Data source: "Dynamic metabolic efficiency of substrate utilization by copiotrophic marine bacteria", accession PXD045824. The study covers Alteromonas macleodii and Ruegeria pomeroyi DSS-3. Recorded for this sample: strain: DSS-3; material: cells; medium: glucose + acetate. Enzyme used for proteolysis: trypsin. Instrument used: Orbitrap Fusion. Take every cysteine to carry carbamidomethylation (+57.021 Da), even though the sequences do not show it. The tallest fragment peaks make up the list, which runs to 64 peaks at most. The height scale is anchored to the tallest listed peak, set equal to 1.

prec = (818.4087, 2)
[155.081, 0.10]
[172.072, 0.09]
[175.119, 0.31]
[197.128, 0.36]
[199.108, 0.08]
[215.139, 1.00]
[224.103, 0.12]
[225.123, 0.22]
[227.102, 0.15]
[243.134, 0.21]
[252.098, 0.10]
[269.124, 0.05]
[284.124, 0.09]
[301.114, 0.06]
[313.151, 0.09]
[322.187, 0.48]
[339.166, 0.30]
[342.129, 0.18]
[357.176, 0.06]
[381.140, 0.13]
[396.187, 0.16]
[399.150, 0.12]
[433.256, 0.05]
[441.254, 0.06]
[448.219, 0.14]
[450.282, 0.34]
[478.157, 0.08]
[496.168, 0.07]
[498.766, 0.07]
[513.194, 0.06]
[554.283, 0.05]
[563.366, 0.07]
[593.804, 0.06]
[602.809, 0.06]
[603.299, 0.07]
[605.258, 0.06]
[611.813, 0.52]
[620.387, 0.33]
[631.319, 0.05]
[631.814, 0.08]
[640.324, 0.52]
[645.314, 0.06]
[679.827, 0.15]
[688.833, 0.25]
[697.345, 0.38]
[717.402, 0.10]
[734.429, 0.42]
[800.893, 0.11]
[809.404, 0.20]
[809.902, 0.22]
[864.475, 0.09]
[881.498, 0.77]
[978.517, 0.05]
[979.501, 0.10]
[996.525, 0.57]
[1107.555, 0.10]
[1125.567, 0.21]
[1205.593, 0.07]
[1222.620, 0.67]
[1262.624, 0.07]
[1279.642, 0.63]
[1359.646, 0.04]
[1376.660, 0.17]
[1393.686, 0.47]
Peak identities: 155.08 -> int(GP), 172.07 -> int(NG), 175.12 -> y1, 199.11 -> int(PE-CO), 215.14 -> a2, 225.12 -> b2-H2O, 227.10 -> int(PE), 243.13 -> b2, 269.12 -> int(NGP), 284.12 -> int(GPE), 322.19 -> y2, 339.17 -> b3-H2O, 342.13 -> int(PED), 357.18 -> b3, 396.19 -> b4-H2O, 399.15 -> int(GPED), 433.26 -> y3-NH3, 441.25 -> y7 2+, 450.28 -> y3, 498.77 -> y8 2+, 554.28 -> y9-H2O 2+, 563.37 -> y4, 602.81 -> y10-H2O 2+, 603.30 -> y10-NH3 2+, 611.81 -> y10 2+, 620.39 -> y5, 631.32 -> y11-H2O 2+, 631.81 -> y11-NH3 2+, 640.32 -> y11 2+, 688.83 -> y12-NH3 2+, 697.35 -> y12 2+, 717.40 -> y6-NH3, 734.43 -> y6, 809.40 -> precursor-H2O 2+, 809.90 -> precursor-NH3 2+, 864.48 -> y7-NH3, 881.50 -> y7, 978.52 -> y8-H2O, 979.50 -> y8-NH3, 996.53 -> y8, 1107.56 -> y9-H2O, 1125.57 -> y9, 1205.59 -> y10-NH3, 1222.62 -> y10, 1262.62 -> y11-NH3, 1279.64 -> y11, 1376.66 -> y12-NH3, 1393.69 -> y12
Best hit: EINGPEDFNGLKFR (confidence 99%)
PTMs: none | Chemical formula: C73H110N20O23 | Theoretical neutral mass: 1634.8053 Da | Explained intensity: 87% | Bond coverage: 12 of 13 | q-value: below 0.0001 | Organism: Ruegeria pomeroyi | Neutral mass: 1634.803 Da | Stretches of unproven order: E1-I2